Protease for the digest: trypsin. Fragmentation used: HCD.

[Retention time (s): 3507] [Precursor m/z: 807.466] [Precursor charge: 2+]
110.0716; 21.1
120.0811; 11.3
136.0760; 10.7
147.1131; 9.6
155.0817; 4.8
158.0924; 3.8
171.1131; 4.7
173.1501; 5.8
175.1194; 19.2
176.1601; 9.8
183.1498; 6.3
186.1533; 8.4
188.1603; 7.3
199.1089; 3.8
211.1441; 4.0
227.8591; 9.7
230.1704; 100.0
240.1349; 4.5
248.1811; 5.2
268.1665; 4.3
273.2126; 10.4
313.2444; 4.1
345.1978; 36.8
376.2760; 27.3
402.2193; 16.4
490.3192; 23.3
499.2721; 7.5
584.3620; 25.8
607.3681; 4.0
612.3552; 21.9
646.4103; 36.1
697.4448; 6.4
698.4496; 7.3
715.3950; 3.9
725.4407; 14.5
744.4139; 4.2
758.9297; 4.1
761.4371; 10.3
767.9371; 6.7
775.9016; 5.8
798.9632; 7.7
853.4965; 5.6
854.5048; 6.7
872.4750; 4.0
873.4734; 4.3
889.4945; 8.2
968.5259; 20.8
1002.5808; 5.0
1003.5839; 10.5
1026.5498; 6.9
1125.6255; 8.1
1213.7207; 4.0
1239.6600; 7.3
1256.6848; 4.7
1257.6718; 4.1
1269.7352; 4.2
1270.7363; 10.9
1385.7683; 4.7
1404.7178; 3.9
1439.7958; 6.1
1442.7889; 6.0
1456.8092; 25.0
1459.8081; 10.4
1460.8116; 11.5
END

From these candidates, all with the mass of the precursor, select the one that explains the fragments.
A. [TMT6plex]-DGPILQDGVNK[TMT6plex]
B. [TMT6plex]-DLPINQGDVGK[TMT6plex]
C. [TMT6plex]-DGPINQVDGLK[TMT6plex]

A = [TMT6plex]-DGPILQDGVNK[TMT6plex].

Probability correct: 0.99
Peak labels: intact tag = 230.1704; GPI internal = 268.1665; b1 = 345.1978; y1 = 376.2760; b2 = 402.2193; y2 = 490.3192; b3 = 499.2721; a4 = 584.3620; b4 = 612.3552; y4 = 646.4103; a5 = 697.4448; b5 = 725.4407; y5-NH3 = 744.4139; y5 = 761.4371; b6 = 853.4965; y6-NH3 = 872.4750; y6-NH3 isotope = 873.4734; y6 = 889.4945; b7 = 968.5259; y7 = 1002.5808; y10 = 1269.7352